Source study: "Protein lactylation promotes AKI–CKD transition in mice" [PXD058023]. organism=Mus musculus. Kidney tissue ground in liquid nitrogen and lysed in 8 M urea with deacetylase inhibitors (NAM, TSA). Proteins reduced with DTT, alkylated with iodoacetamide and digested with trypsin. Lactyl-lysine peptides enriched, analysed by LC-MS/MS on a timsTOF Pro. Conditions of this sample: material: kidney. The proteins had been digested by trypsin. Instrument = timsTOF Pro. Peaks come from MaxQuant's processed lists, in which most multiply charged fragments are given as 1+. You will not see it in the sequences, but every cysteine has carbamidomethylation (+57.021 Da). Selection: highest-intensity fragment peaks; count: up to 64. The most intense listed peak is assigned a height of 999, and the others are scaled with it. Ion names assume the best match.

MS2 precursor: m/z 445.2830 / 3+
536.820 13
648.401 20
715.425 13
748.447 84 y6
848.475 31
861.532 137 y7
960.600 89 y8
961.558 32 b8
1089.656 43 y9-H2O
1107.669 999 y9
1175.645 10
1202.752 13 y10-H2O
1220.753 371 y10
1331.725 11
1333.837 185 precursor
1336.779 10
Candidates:
* IIFVITHHLLK (99%)
Precursor error: -0.8 ppm
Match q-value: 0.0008
From protein: Toll-like receptor 3 (Tlr3, Q99MB1)
Residues: 814-824